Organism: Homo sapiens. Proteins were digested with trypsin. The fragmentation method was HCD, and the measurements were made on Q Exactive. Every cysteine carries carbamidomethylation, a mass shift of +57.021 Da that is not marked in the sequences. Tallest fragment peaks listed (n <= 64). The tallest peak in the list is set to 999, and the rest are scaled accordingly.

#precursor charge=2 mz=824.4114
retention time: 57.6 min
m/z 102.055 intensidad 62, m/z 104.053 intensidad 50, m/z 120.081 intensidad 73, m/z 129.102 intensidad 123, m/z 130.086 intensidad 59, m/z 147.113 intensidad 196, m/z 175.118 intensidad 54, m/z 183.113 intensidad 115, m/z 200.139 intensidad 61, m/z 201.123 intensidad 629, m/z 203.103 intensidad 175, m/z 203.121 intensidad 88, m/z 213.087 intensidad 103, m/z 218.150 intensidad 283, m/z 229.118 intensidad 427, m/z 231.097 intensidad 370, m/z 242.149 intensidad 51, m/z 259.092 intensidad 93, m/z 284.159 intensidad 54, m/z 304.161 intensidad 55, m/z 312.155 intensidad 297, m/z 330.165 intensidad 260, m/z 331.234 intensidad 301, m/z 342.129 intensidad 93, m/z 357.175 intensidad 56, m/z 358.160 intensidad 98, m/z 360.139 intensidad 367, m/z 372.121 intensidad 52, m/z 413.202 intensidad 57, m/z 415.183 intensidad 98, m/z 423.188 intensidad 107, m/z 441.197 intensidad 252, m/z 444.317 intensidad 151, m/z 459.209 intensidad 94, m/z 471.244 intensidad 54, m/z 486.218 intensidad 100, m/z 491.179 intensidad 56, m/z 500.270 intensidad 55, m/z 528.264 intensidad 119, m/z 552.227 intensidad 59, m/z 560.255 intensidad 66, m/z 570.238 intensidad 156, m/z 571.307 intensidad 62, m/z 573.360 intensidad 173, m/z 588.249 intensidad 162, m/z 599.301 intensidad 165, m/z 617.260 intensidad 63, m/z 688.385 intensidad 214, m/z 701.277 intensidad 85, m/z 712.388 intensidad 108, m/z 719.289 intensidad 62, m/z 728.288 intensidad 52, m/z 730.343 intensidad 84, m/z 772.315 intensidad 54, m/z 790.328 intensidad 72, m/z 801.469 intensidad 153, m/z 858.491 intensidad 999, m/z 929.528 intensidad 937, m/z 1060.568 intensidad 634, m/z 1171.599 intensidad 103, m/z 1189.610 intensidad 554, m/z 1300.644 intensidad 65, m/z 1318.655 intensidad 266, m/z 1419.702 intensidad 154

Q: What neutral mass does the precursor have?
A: Mass (neutral) 1646.808 Da, computed as (m/z − 1.00728) × 2.

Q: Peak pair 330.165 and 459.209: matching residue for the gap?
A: Observed difference: 129.044. Matching residue: glutamate (E). Residue mass: 129.043.

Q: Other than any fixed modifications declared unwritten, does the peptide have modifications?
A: Yes, the peptide bears deamidation on N1.

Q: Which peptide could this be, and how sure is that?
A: N[+0.9840]LTEEMAGLDEIIAK (99%)

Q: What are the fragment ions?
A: 102.055 immonium E; 104.053 immonium M; 129.102 y_1-H2O; 130.086 y_1-NH3; 147.113 y_1; 200.139 y_2-H2O; 201.123 a_2; 203.103 internal-TE-CO; 213.087 internal-TE-H2O; 218.150 y_2; 229.118 b_2; 231.097 internal-TE; 242.149 internal-AGL; 259.092 internal-EE; 312.155 b_3-H2O; 330.165 b_3; 331.234 y_3; 342.129 internal-TEE-H2O; 357.175 internal-AGLD; 358.160 internal-LDE; 360.139 internal-TEE; 415.183 internal-GLDE; 441.197 b_4-H2O; 444.317 y_4; 459.209 b_4; 471.244 internal-LDEI; 491.179 internal-TEEM; 560.255 a_5; 570.238 b_5-H2O; 573.360 y_5; 588.249 b_5; 688.385 y_6; 701.277 b_6-H2O; 719.289 b_6; 772.315 b_7-H2O; 790.328 b_7; 801.469 y_7; 858.491 y_8; 929.528 y_9; 1060.568 y_10; 1171.599 y_11-H2O; 1189.610 y_11; 1300.644 y_12-H2O; 1318.655 y_12; 1419.702 y_13

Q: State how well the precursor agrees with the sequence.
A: A theoretical m/z of 824.4109 puts the error at +0.6 ppm.